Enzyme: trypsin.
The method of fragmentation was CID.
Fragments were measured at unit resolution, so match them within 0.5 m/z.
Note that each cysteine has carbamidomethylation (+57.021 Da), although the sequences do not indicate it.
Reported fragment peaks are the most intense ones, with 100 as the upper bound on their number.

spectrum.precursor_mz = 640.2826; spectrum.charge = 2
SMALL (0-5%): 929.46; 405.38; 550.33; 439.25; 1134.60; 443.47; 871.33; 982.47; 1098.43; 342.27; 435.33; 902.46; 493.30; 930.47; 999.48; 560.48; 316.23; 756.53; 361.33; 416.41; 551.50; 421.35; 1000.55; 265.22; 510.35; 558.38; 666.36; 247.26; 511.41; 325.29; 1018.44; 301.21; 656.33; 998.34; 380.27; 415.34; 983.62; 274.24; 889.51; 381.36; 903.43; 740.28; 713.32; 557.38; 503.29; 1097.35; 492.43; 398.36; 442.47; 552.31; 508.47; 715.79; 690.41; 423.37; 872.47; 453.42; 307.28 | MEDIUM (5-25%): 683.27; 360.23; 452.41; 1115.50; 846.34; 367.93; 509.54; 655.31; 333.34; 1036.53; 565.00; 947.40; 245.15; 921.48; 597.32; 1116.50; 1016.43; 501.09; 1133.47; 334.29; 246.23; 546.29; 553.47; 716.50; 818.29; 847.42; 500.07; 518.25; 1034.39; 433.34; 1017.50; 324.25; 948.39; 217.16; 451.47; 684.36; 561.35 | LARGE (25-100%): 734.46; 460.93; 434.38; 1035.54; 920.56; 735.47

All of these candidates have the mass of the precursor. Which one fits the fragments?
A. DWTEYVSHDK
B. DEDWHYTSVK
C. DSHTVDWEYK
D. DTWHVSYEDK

B. b and y ions with a match: 4 for A, 20 for B, 5 for C and 7 for D.

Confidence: secure, 99%
Matched peaks:
m/z 734.46: y6
m/z 460.93: y7(2+)
m/z 434.38: y4
m/z 1035.54: y8
m/z 920.56: y7
m/z 735.47: y6 iso1
m/z 683.27: b5
m/z 360.23: b3
m/z 1115.50: b9-H2O
m/z 846.34: b6
m/z 367.93: y6(2+)
m/z 509.54: y8-H2O(2+)
m/z 655.31: a5
m/z 333.34: y3
m/z 1036.53: y8 iso1
m/z 947.40: b7
m/z 245.15: b2
m/z 921.48: y7 iso1
m/z 597.32: y5
m/z 1116.50: b9-H2O iso1
m/z 1016.43: b8-H2O
m/z 1133.47: b9
m/z 246.23: y2
m/z 546.29: b4
m/z 716.50: y6-H2O
m/z 847.42: b6 iso1
m/z 1034.39: b8
m/z 948.39: b7 iso1
m/z 217.16: a2
m/z 684.36: b5 iso1
m/z 929.46: b7-H2O
m/z 1134.60: b9 iso1
m/z 435.33: y4 iso1
m/z 902.46: y7-H2O
m/z 316.23: y3-NH3
m/z 361.33: b3 iso1